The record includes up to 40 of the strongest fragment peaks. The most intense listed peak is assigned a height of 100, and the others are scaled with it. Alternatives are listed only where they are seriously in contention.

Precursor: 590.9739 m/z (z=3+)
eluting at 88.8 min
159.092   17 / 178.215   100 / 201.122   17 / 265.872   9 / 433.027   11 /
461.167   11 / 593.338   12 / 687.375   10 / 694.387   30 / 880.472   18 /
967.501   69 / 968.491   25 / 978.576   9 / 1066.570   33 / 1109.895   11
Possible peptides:
#1 LDESFLVSWTK[GG]GFK (0.85)
#2 LDESFLVSWTKGFK[GG] (0.05)
Modifications: a diglycine remnant of ubiquitin on K11 | Chemical formula: C83H123N19O24 | Error: +0.6 ppm | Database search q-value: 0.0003 | Protein: Hexokinase-2 (HK2, P52789) | Protein positions: 163-176 | Species: Homo sapiens | Measured neutral mass: 1769.900 Da | Stretches of unproven order: L1-L6, K11-K14
Fragment matches for the leading candidate: y7+ = 967.501, y8+ = 1066.570, y5+ = 694.387, y6+ = 880.472, imm(W) = 159.092, a2+ = 201.122, y4+ = 593.338

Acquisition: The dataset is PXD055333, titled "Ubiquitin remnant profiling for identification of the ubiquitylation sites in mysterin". Organism(s): Homo sapiens. Enzyme: trypsin. MS2 spectra: HCD, acquired on Orbitrap Fusion Lumos.